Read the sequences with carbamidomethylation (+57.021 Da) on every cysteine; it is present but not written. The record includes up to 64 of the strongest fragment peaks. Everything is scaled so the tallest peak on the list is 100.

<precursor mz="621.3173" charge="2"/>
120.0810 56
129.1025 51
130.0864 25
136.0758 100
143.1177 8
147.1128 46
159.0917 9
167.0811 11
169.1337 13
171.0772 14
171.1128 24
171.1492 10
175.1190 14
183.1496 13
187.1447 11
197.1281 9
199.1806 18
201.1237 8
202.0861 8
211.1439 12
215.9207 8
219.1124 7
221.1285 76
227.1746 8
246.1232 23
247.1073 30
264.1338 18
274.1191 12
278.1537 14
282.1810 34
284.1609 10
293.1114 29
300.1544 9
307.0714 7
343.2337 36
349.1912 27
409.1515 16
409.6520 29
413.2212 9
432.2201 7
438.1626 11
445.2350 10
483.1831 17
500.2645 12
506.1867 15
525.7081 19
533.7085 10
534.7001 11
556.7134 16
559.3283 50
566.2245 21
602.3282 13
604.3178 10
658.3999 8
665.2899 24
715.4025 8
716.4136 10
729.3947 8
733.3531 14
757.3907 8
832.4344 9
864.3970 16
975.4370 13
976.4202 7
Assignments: {"y1-18": 129.1025, "y1-17": 130.0864, "imm(Y)": 136.0758, "y1": 147.1128, "a2": 264.1338, "b2-18": 274.1191, "y2": 278.1537, "internal PIA": 282.1810, "y3": 349.1912, "internal PIAM": 413.2212, "b3-17": 438.1626, "y5": 559.3283, "b4-18": 566.2245, "y6": 658.3999, "b5-18": 665.2899}
Peptide call: QYYEVPIAMK (99%)
Modified residues: none; Theoretical neutral mass: 1240.6162 Da; Explained intensity: 37%; Bond coverage: 5 of 9; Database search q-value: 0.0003; Source protein: Coiled-coil domain-containing protein 80 (Ccdc80, Q8R2G6); Protein positions: 724-733; Protein's organism: Mus musculus; Neutral mass: 1240.620 Da; Order not shown by the fragments: Q1-E4, P6-I7

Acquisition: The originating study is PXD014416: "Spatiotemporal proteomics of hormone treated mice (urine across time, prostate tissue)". Sample: Mus musculus. Experimental condition: material: prostate; treatment: untreated; time: 8 weeks. Proteins were subjected to digestion with trypsin. MS instrument: Q Exactive | fragmentation: HCD.